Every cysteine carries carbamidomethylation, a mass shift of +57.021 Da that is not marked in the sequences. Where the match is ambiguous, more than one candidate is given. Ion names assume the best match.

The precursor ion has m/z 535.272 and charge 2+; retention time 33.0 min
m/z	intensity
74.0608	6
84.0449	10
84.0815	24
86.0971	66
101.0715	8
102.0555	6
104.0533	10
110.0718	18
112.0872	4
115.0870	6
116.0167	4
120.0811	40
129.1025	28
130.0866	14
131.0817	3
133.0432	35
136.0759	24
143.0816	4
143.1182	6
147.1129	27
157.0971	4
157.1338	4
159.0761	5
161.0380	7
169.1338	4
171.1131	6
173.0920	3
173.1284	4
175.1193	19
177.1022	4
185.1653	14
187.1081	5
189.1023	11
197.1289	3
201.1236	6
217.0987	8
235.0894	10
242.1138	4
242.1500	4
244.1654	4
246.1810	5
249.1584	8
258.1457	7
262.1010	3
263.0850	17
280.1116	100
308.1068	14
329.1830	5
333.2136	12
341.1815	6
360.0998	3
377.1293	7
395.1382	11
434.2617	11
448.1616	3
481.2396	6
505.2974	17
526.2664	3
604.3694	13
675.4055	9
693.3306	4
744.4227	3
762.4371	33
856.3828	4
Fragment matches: 147.1129 [y1 +K]; 246.1810 [y2 +V]; 333.2136 [y3 +S]; 434.2617 [y4 +T]; 505.2974 [y5 +A]; 604.3694 [y6 +V]; 675.4055 [y7 +A]; 762.4371 [y8 +S]; 308.1068 [b2 +CF]; 395.1382 [b3 +S]; 129.1025 [y1-H2O]; 130.0866 [y1-NH3]; 744.4227 [y8-H2O]; 377.1293 [b3-H2O]; 448.1616 [b4-H2O]; 133.0432 [a1]; 280.1116 [a2]; 526.2664 [parent-H2O²⁺]; 131.0817 [int SA-CO]; 143.1182 [int AV-CO]; 159.0761 [int SA]; 171.1131 [int AV]; 173.0920 [int AT]; 187.1081 [int SV]; 242.1500 [int AVA]; 258.1457 [int SAV]; 329.1830 [int SAVA]; 74.0608 [imm(T)]; 84.0815 [imm(K-NH3)]; 120.0811 [imm(F)]
Assignment: CFSAVATSVK
Assignment confidence: 0.99
Not ruled out: n/a
Elemental formula: C46H76N12O15S
Bond coverage: 8 of 9
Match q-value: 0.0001
Source protein: CHRD domain-containing protein (PANT1444_LOCUS20032, A0A7S0I388)
Taxon: Phaeocystis antarctica
Precursor neutral mass: 1068.529 Da
Order not fixed by the main ion series: C1-F2

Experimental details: The origin of the sample is Phaeocystis antarctica. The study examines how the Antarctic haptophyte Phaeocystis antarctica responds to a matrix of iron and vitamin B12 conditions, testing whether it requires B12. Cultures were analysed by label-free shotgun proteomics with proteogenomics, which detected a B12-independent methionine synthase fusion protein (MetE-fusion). Enzymatic digestion was performed using trypsin. MS/MS acquired on Q Exactive.